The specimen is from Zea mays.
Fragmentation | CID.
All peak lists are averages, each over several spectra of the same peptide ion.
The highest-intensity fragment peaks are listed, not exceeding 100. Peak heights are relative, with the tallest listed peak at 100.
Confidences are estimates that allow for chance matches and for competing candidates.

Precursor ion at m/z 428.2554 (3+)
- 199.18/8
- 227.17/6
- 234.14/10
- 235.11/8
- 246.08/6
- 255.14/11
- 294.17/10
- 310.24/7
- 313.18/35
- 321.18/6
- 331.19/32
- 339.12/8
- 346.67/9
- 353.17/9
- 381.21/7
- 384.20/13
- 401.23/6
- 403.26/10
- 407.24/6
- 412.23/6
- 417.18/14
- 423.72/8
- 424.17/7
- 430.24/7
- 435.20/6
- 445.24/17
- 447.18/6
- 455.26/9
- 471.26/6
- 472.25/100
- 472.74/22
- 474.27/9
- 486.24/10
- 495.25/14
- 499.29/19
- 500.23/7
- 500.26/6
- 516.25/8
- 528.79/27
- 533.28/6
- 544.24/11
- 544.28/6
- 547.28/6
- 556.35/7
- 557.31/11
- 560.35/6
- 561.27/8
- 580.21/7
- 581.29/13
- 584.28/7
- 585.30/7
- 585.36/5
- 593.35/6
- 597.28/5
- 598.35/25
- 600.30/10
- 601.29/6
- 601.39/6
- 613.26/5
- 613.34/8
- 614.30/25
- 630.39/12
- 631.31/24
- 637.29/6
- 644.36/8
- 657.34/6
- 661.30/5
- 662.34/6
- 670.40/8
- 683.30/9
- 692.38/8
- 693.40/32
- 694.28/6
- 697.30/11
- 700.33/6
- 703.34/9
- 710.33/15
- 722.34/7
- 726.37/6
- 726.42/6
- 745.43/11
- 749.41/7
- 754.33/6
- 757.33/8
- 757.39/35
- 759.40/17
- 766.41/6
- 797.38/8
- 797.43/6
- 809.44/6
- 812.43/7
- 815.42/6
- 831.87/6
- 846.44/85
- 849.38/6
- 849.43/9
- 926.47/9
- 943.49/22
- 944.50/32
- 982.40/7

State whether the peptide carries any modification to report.
Negative.

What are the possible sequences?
{"LLIPSKWNPSK": "99%"}

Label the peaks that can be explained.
[(472.25, "y8++"), (846.44, "y7"), (313.18, "y3-H2O"), (331.19, "y3"), (528.79, "y9++"), (614.30, "y5-NH3"), (631.31, "y5"), (943.49, "y8"), (472.74, "y8++ iso1"), (445.24, "y4"), (759.40, "y6"), (234.14, "y2"), (926.47, "y8-NH3"), (423.72, "y7++"), (516.25, "int SKWN"), (199.18, "a2"), (227.17, "b2")]

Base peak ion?
The ion y8++ accounts for m/z 472.25: the last 8 residues (PSKWNPSK), charge 2+.

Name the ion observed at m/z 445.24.
Ion y4 is the peak at m/z 445.24: the last 4 residues (NPSK), charge 1+.